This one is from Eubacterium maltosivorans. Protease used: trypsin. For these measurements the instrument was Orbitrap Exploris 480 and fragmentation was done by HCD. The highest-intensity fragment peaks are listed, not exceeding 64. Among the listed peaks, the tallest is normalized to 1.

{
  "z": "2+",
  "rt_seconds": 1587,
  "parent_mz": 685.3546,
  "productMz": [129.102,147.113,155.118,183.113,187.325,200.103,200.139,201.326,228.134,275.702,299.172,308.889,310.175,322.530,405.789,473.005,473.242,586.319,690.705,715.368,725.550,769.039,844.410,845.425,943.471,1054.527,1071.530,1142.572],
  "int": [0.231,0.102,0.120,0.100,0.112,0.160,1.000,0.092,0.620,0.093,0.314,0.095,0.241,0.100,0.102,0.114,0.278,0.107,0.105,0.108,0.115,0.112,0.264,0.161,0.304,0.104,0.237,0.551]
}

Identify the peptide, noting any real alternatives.
NLAQVEEIYYK [99%]

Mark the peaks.
mz,ion
147.113,y1 +K
310.175,y2 +Y
473.242,y3 +Y
586.319,y4 +I
715.368,y5 +E
844.410,y6 +E
943.471,y7 +V
1071.530,y8 +Q
1142.572,y9 +A
228.134,b2 +NL
299.172,b3 +A
129.102,y1-H2O
1054.527,y8-NH3
200.139,a2
200.103,AQ internal

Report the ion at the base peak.
m/z 200.139 is a2: the first 2 residues (NL), charge 1+, minus CO.